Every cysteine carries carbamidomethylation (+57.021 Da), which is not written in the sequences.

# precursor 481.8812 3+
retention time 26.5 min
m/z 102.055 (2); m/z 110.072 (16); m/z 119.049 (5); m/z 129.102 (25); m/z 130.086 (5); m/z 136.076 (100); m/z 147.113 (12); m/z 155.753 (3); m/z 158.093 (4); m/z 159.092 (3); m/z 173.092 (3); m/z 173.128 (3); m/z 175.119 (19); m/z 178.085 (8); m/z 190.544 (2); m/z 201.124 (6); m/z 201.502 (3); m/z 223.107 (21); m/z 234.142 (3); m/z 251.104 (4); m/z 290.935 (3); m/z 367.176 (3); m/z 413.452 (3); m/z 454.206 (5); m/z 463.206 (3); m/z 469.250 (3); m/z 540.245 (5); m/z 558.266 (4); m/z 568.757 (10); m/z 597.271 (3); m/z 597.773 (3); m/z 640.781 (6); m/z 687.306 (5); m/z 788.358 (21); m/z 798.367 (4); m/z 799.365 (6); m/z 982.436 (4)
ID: YSGGPGHTEGYYR (prob. 0.99)
PTMs: none; Chemical formula: C64H86N18O21; Monoisotopic mass: 1442.6215 Da; Intensity explained: 70%; Backbone bonds with an ion: 10 of 12; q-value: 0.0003; Protein: Trafficking protein particle complex subunit 9 (TRAPPC9, Q96Q05); Organism: Homo sapiens; Measured neutral mass: 1442.622 Da
Peak assignments: {"102.055": "imm(E)", "110.072": "imm(H)", "136.076": "imm(Y)", "158.093": "y1-NH3", "175.119": "y1", "223.107": "a2", "251.104": "b2", "454.206": "y7-H2O++", "463.206": "y7++", "540.245": "y9++", "558.266": "y4", "568.757": "y10++", "597.271": "y11++", "597.773": "y11++ isotope", "640.781": "y12++", "687.306": "y5", "788.358": "y6", "982.436": "y8"}

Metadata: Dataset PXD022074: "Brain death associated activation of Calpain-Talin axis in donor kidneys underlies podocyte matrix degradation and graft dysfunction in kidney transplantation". Source species: Homo sapiens. Conditions of this sample: run type: fraction series; material: kidney cortex biopsy, pooled; fraction: gel slice 06. The peptides result from digestion with trypsin. Acquisition instrument: Q Exactive HF.